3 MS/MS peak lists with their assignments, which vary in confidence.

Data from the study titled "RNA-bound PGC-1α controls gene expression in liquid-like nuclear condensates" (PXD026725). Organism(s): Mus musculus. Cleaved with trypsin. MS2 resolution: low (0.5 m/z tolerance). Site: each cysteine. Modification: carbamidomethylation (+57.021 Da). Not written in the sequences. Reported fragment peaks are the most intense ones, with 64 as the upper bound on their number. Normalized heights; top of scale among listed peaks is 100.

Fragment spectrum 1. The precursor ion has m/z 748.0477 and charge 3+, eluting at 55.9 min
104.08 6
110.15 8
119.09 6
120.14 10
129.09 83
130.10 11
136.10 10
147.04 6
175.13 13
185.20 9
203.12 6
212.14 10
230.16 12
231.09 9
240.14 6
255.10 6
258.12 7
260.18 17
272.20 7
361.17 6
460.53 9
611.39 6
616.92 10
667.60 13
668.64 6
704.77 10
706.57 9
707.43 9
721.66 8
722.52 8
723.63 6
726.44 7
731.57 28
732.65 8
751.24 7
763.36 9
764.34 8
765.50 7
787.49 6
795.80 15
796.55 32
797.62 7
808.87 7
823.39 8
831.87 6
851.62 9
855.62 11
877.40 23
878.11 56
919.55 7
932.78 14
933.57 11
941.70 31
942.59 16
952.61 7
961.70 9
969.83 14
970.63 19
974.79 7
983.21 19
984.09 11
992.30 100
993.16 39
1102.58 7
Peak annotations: {"175.13": "y1", "272.20": "y2", "919.55": "y7", "460.53": "y7^2+", "616.92": "y10^2+", "667.60": "y11^2+", "731.57": "y12^2+", "795.80": "y13^2+", "877.40": "y14^2+", "941.70": "y15^2+", "992.30": "y16^2+", "704.77": "y17^3+", "260.18": "b2", "361.17": "b3", "255.10": "y2-NH3", "1102.58": "y9-NH3", "983.21": "y16-H2O^2+", "763.36": "b6-H2O", "136.10": "Imm-Y"}
Potential peptides:
1. MKTQYEQTLAELNRYTPR | 99%
Precursor mass error: +0.0 ppm

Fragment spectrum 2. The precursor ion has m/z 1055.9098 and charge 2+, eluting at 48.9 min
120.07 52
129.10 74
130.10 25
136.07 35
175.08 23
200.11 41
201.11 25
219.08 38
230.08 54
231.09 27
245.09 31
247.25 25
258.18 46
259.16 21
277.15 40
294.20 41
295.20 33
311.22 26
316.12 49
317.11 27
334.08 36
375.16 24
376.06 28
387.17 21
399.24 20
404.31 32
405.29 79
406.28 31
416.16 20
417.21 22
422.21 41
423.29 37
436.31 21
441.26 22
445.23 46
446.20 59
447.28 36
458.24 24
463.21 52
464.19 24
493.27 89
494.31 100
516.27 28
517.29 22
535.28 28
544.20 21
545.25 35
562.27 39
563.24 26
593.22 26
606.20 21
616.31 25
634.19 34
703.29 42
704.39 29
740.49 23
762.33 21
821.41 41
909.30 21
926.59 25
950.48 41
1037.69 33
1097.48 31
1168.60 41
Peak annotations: {"175.08": "y1", "375.16": "y3", "446.20": "y4", "821.41": "y7", "950.48": "y8", "1097.48": "y9", "1168.60": "y10", "909.30": "y15^2+", "277.15": "b2-H2O", "120.07": "Imm-F"}
Potential peptides:
1. YMEDM[+15.9949]EQAFESCQAAER | 55%
2. YM[+15.9949]EDMEQAFESCQAAER | 45%

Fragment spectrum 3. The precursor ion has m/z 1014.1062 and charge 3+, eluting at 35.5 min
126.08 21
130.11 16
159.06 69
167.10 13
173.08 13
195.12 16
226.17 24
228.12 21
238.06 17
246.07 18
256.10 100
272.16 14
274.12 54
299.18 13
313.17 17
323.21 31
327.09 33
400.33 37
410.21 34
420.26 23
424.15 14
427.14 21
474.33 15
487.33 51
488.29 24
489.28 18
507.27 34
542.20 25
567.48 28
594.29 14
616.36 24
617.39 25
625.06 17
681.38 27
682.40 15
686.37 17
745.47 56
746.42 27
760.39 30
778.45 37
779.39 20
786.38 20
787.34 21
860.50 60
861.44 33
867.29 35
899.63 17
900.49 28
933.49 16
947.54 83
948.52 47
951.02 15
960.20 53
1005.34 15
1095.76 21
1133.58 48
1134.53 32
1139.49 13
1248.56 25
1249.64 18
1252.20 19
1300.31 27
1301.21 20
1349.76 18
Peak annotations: {"400.33": "y3", "487.33": "y4", "616.36": "y5", "745.47": "y6", "860.50": "y7", "947.54": "y8", "474.33": "y8^2+", "1133.58": "y9", "567.48": "y9^2+", "1248.56": "y10", "625.06": "y10^2+", "960.20": "y17^2+", "1095.76": "y20^2+", "1300.31": "y24^2+", "867.29": "y24^3+", "899.63": "y25^3+", "173.08": "b2", "274.12": "b3", "130.11": "y1-NH3", "424.15": "b5-H2O", "246.07": "a3", "951.02": "y17-H2O^2+ or y27-H2O^3+", "159.06": "Imm-W", "861.44": "y7 13C", "1134.53": "y9 13C", "1249.64": "y10 13C"}
Potential peptides:
1. DGTAPPPQSPSSPGSGQDEDWSDEESPRK | 99%
Precursor mass error: +0.1 ppm